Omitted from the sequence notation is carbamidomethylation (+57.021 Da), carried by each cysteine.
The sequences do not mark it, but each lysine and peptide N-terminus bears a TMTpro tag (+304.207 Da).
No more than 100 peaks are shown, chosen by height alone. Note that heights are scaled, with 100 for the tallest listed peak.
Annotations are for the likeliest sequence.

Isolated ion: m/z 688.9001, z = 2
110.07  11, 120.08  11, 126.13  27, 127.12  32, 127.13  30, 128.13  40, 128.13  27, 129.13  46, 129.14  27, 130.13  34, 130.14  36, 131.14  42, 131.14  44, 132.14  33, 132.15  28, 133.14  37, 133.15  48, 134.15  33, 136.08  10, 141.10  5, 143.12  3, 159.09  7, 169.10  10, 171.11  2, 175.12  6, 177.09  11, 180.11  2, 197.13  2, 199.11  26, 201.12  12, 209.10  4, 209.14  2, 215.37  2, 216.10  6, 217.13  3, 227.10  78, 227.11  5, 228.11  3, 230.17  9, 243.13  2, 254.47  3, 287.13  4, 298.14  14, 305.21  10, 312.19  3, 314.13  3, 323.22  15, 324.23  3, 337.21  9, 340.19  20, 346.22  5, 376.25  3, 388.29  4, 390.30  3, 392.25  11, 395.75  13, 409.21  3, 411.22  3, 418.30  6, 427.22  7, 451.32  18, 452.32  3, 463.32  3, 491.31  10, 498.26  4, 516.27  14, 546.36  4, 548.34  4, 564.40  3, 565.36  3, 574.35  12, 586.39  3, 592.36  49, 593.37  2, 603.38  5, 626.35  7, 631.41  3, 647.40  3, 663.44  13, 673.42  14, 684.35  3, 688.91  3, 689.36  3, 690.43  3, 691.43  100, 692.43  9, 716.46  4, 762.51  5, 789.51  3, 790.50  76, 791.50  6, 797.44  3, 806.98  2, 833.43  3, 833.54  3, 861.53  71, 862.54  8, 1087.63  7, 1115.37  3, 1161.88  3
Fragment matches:
177.09,y2 +SA
516.27,y5 +PEL
392.25,b1 +S
491.31,b2 +V
592.36,b3 +T
691.43,b4 +V
790.50,b5 +V
861.53,b6 +A
1087.63,b8 +PE
498.26,y5-H2O
574.35,b3-H2O
673.42,b4-H2O
463.32,a2
663.44,a4
762.51,a5
833.54,a6
141.10,int AP-CO
143.12,int VA-CO
169.10,int AP
171.11,int VA
199.11,int PE-CO
201.12,int VT
227.10,int PE
243.13,int EL
298.14,int APE
340.19,int PEL
411.22,int APEL
427.22,int PELS
305.21,cleaved tag
126.13,tag reporter
127.12,tag reporter
127.13,tag reporter
128.13,tag reporter
128.13,tag reporter
129.13,tag reporter
129.14,tag reporter
130.13,tag reporter
130.14,tag reporter
131.14,tag reporter
131.14,tag reporter
132.14,tag reporter
132.15,tag reporter
133.14,tag reporter
133.15,tag reporter
134.15,tag reporter
228.11,int PE iso1
593.37,b3 iso1
692.43,b4 iso1
791.50,b5 iso1
862.54,b6 iso1
Call: SVTVVAPELSA
Est. probability: 99%
Other candidates: none found
Calculated mass: 1375.7883 Da
Mass error: -2.0 ppm
Matched intensity: 83%
Bonds covered: 8 of 10
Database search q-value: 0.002
Species: Homo sapiens

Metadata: Species of origin: Homo sapiens. Peptides were produced with trypsin as the protease. Acquired on Orbitrap Exploris 480 with HCD.